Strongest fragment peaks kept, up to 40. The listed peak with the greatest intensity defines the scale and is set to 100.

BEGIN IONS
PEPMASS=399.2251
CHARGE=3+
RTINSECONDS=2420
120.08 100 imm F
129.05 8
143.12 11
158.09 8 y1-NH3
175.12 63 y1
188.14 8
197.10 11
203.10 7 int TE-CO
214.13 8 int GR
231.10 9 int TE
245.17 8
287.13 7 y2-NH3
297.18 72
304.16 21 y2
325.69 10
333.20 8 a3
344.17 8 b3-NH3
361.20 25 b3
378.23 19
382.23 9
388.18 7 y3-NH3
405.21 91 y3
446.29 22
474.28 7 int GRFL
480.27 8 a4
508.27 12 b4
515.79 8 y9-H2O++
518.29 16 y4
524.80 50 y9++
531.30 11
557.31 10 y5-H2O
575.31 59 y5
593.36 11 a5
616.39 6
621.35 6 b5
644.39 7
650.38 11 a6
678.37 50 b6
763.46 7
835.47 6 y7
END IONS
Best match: FGRFLGLTER (99%)
Modified residues: none | Calculated mass: 1194.6509 Da | Share of listed intensity explained: 75% | Species: Homo sapiens | Observed mass: 1194.653 Da

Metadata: Organism of origin: Homo sapiens. Peptides were generated by digestion with trypsin. Fragmentation method: HCD.